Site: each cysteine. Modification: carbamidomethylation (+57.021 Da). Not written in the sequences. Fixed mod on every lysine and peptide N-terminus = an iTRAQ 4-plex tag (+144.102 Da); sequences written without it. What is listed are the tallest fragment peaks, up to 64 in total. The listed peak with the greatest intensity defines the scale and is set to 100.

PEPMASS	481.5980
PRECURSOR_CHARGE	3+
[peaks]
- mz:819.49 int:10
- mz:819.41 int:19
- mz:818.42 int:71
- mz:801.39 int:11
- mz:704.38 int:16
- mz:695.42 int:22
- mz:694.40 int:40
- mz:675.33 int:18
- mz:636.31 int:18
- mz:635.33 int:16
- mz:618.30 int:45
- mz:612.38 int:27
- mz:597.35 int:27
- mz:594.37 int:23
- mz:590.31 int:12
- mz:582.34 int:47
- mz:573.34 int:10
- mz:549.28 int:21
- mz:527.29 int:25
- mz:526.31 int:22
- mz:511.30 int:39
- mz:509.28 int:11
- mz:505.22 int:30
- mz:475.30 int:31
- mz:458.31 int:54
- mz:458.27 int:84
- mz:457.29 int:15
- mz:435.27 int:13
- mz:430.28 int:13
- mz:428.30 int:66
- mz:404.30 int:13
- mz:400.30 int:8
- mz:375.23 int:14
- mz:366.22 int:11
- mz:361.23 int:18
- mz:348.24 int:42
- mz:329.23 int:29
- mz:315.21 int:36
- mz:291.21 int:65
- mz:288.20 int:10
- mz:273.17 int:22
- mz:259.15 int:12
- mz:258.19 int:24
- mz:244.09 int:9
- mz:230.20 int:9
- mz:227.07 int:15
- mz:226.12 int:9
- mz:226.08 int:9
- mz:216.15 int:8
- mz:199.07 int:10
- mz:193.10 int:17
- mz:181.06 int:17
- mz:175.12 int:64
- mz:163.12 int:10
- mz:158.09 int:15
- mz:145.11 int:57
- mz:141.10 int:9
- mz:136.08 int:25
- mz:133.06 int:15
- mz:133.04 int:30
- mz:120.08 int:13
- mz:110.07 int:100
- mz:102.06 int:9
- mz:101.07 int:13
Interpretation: QFESLPATHIR
Assignment confidence: very high
Modifications: only the fixed ones
Mass error: -5.4 ppm
Bonds covered: 8 of 10
From protein: Metastasis-associated protein MTA2 (Mta2, Q9R190)
Protein positions: 93-103
Protein's organism: Mus musculus
Precursor neutral mass: 1441.772 Da
Stretches of unproven order: F2-E3, T8-H9
Annotated peaks: 101.07: Imm-Q, 102.06: Imm-E, 110.07: Imm-H, 120.08: Imm-F, 145.11: intact tag, 158.09: y1-NH3+, 175.12: y1+, 273.17: b1+, 288.20: y2+, 509.28: y4-NH3+, 526.31: y4+, 549.28: b3+, 597.35: y5+, 618.30: b4-H2O+, 636.31: b4+, 694.40: y6+

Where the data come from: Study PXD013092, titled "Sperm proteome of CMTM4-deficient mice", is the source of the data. Species sampled: Mus musculus. Experimental condition: material: sperm; itraq mix: Cmtm4 knockout and wild type. Proteins were subjected to digestion with trypsin. Analysis was carried out on Q Exactive.